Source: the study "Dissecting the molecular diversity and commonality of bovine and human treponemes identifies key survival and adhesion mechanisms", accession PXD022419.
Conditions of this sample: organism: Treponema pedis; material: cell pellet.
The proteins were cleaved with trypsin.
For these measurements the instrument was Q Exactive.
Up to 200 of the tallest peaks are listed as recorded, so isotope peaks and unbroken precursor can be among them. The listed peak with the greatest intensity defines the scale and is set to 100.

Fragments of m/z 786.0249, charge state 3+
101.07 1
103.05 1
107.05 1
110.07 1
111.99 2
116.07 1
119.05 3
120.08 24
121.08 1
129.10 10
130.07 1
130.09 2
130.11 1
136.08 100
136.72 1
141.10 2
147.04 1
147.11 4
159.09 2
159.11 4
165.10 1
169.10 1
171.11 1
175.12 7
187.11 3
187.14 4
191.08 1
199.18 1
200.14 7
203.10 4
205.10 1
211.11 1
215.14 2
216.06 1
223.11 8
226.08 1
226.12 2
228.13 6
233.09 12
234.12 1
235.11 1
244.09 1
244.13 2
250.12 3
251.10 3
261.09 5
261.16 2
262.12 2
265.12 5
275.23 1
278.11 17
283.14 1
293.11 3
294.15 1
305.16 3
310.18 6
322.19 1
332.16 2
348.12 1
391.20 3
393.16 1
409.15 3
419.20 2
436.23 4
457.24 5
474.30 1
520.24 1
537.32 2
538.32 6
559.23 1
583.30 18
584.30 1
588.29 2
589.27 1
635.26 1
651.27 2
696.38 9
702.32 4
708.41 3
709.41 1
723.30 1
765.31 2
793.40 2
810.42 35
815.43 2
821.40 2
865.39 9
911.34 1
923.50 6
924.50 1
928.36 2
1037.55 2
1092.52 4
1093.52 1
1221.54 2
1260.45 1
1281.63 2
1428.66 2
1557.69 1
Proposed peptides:
  YNYDDKEFDENINLFNFR [almost certain]
Formula: C107H146N26O35
Interpreted peaks: [(175.12, "y1"), (322.19, "y2"), (436.23, "y3"), (583.30, "y4"), (696.38, "y5"), (810.42, "y6"), (923.50, "y7"), (1037.55, "y8"), (1281.63, "y10"), (278.11, "b2"), (928.36, "b7"), (305.16, "y2-17"), (419.20, "y3-17"), (793.40, "y6-17"), (261.09, "b2-17"), (911.34, "b7-17"), (765.31, "b12-17^2"), (250.12, "a2"), (200.14, "internal-NI-28"), (226.08, "internal-EN-18"), (228.13, "internal-NI"), (234.12, "internal-FN-28"), (244.09, "internal-EN"), (244.13, "internal-DK"), (262.12, "internal-FN"), (520.24, "internal-DKEF"), (120.08, "immonium F"), (136.08, "immonium Y"), (121.08, "immonium F iso1"), (584.30, "y4 iso1"), (924.50, "y7 iso1")]